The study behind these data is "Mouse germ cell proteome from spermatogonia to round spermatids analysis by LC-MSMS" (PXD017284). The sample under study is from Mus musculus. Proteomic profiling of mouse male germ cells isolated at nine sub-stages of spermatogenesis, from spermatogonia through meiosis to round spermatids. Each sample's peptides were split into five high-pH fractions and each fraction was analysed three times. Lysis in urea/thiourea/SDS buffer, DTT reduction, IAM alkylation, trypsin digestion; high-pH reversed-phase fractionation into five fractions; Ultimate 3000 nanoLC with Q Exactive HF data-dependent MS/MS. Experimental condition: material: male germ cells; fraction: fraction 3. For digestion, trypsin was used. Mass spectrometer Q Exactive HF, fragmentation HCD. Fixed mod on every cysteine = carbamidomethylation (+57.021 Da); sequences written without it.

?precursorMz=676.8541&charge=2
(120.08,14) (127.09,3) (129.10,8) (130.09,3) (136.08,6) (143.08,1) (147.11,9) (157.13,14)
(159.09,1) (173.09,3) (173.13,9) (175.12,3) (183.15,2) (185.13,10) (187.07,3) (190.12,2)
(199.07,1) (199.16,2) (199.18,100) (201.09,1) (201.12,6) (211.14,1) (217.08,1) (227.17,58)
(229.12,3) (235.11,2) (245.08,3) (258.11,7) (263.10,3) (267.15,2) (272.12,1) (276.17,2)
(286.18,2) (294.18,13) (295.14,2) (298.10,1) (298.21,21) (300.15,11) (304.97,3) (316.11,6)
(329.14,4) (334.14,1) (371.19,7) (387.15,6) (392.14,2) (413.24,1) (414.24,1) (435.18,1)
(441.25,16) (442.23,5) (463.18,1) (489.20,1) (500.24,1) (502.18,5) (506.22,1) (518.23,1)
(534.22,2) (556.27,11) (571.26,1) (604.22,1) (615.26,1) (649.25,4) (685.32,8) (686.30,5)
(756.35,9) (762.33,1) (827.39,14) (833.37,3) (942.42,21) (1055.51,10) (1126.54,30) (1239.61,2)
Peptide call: LIALDAAEDFFK
Confidence: near certain, 99%
Mods: none | Precursor error: -6.4 ppm | Matched intensity: 86% | Bond coverage: 11 of 11 | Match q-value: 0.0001 | Protein: Melanoregulin (Mreg, Q6NVG5) | Residues: 173-184 | Species: Mus musculus | Observed mass: 1351.694 Da
Fragment annotation: 120.08 is immonium F, 129.10 is y1-H2O, 130.09 is y1-NH3, 143.08 is internal AA, 147.11 is y1, 157.13 is internal IA-CO, 173.09 is internal AE-CO, 185.13 is internal IA, 187.07 is internal DA, 199.18 is a2, 201.09 is internal AE, 201.12 is internal LD-CO, 217.08 is internal ED-CO, 227.17 is b2, 229.12 is internal LD, 235.11 is internal DF-CO, 245.08 is internal ED, 258.11 is internal DAA, 263.10 is internal DF, 267.15 is internal FF-CO, 272.12 is internal AAE, 276.17 is y2-H2O, 294.18 is y2, 295.14 is internal FF, 298.10 is internal AED-H2O, 298.21 is b3, 300.15 is internal ALD, 316.11 is internal AED, 371.19 is internal ALDA, 387.15 is internal DAAE, 392.14 is internal EDF, 413.24 is internal IALD, 441.25 is y3, 463.18 is internal AEDF, 556.27 is y4, 685.32 is y5, 756.35 is y6, 827.39 is y7, 942.42 is y8, 1055.51 is y9, 1126.54 is y10, 1239.61 is y11